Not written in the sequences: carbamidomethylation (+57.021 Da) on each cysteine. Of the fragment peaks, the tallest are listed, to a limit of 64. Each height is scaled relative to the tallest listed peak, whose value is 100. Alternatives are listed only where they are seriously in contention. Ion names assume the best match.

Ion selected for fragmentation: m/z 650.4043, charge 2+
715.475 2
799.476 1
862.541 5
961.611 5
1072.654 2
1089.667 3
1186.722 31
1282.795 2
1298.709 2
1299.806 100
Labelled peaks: 715.475 [y(6)], 862.541 [y(7) +F], 961.611 [y(8) +V], 1089.667 [y(9) +Q], 1186.722 [y(10) +P], 799.476 [b(6)], 1072.654 [y(9)-17], 1299.806 [p]
ID: LPQVFK[hydroxyisobutyryl]LLGAK
Assignment confidence: 0.85
Molecular formula: C63H106N14O15
Matched intensity: 98%
Bonds covered: 6 of 10
Protein match: Mannose-P-dolichol utilization defect 1 protein (Mpdu1, Q9R0Q9)
Residues: 59-69
Taxon: Mus musculus
Neutral mass: 1298.794 Da

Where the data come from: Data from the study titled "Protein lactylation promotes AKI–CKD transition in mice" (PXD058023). Taxon: Mus musculus. Sample conditions: material: kidney. Protein cleavage by trypsin. For these measurements the instrument was timsTOF Pro. These are deconvoluted peaks, so an ion of higher charge, the precursor included, can appear at its 1+ m/z.